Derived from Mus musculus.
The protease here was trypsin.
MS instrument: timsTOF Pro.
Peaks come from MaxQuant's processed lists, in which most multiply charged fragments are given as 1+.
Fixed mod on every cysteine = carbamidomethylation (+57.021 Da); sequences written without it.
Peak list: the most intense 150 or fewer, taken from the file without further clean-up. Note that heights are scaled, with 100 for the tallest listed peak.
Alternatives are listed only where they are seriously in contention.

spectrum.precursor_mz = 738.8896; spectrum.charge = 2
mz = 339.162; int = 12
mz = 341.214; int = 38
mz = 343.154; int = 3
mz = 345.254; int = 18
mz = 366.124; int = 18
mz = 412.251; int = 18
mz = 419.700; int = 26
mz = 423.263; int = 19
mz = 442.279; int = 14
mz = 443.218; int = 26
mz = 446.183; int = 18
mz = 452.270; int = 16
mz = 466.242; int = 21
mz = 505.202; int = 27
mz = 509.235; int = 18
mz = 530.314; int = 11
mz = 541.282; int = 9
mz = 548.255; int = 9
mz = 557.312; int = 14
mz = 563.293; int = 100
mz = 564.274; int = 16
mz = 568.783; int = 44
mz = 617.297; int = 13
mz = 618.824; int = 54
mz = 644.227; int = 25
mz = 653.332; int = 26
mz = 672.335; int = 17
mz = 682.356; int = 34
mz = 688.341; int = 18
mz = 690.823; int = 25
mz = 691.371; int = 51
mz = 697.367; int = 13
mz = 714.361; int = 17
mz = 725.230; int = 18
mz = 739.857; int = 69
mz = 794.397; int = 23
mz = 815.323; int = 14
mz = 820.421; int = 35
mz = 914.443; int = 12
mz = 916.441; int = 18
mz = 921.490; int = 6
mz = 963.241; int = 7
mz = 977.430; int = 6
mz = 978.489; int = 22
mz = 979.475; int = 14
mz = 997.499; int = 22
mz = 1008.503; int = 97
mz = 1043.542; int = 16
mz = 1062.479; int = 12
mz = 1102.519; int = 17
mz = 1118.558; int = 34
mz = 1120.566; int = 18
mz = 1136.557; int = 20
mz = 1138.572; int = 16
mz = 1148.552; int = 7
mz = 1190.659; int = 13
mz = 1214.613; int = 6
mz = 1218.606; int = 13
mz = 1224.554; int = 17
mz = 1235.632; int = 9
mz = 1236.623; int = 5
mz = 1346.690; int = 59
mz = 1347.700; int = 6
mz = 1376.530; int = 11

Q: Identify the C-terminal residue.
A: It is arginine (R).

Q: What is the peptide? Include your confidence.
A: LQVQSTEKPQYR
Probability correct: 0.99
Other possibilities: none

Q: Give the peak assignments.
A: b3 341.214 | int. QSTE 446.183 | y3 466.242 | y4 563.293 | y9++ 568.783 | y11++ 682.356 | y5 691.371 | y6 820.421 | y7 921.490 | y8 1008.503 | y9-H2O 1118.558 | y9 1136.557 | y10-NH3 1218.606 | y10 1235.632 | y11-NH3 1346.690 | y11-NH3 iso1 1347.700

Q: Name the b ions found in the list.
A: b3.

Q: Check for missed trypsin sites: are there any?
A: The peptide contains none.